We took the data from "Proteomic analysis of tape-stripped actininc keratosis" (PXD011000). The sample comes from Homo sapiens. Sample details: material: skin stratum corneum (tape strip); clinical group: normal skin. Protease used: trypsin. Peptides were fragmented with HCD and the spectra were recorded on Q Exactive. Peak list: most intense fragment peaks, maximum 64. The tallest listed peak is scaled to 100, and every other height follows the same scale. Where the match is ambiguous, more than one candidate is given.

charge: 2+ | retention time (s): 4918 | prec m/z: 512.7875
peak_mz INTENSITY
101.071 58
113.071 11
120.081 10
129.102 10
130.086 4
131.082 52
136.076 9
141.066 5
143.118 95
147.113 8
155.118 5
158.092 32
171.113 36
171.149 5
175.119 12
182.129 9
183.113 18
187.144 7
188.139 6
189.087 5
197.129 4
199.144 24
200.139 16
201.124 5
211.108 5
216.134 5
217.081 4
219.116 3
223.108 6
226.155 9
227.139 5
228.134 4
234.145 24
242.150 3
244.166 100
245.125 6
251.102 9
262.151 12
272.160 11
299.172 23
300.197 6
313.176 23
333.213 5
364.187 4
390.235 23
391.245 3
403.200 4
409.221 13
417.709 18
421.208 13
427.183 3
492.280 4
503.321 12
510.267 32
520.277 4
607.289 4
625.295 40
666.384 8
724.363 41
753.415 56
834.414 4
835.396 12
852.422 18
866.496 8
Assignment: [Carbamidomethyl]-TLSYIGVSK - 0.85
Formula: C46H77N11O15; Error: +0.4 ppm; Backbone bonds with an ion: 8 of 8; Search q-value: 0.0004; Neutral mass: 1023.560 Da; Order not fixed by the main ion series: none
Assigned peaks:
- a2, 244.166
- y7, 753.415
- a1, 131.082
- y2, 234.145
- y4, 390.235
- int(SYIG), 421.208
- y5, 503.321
- b2, 272.160
- y1-H2O, 129.102
- imm(Y), 136.076
- y1, 147.113
- y6, 666.384
- y8, 866.496
- y2-H2O, 216.134
- y3, 333.213
- y1-NH3, 130.086
- int(LSY), 364.187